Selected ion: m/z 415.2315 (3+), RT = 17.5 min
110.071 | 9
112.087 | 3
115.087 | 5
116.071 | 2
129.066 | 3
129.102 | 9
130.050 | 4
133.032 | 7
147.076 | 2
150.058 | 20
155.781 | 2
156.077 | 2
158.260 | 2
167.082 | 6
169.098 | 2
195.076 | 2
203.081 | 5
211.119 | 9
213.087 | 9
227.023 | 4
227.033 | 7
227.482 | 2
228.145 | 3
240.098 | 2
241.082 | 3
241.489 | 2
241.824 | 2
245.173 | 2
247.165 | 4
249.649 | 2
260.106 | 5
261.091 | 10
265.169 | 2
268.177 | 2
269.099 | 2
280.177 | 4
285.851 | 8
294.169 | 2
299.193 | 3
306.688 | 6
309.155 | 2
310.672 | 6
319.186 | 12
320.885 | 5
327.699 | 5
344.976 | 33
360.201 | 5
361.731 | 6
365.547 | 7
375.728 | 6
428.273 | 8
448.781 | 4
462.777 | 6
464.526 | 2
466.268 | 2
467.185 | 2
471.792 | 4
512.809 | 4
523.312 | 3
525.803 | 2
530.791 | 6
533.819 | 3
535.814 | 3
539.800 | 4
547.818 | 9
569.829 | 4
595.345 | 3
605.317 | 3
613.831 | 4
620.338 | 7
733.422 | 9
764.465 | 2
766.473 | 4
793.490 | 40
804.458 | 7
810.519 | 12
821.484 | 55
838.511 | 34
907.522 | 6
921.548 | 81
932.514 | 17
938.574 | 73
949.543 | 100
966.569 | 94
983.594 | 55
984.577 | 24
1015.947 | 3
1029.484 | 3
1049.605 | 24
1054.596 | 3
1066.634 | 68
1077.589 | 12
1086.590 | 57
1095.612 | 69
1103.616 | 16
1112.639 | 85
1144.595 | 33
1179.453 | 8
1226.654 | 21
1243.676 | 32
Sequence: ARNRRLAQQM, probability 0.99
Mods: none
Calculated mass: 1242.6728 Da
Explained intensity: 35%
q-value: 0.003
From protein: Chromatin target of PRMT1 protein (CHTOP, Q9Y3Y2)
Protein positions: 50-59
Observed mass: 1242.673 Da
Interpreted peaks:
b8-NH3: 949.54
b8: 966.57
a8: 938.57
b7-NH3: 821.48
b7: 838.51
prec: 1243.68
y1: 150.06
a7: 810.52
b5-NH3++: 319.19
y2-NH3: 261.09
b9++: 547.82
b2-NH3: 211.12
b6-NH3++: 375.73
y2-H2O: 260.11
b5++: 327.70
b2: 228.15
immonium R-NH3: 112.09
b4++: 249.65

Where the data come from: The sample originates from Homo sapiens. Recorded for this sample: material: lung tumor tissue; clinical group: non-small cell lung carcinoma; extract: MHC class I immunoprecipitation (W6/32), eluted peptides. Enzyme: none (no digestion step). Measured on orbitrap.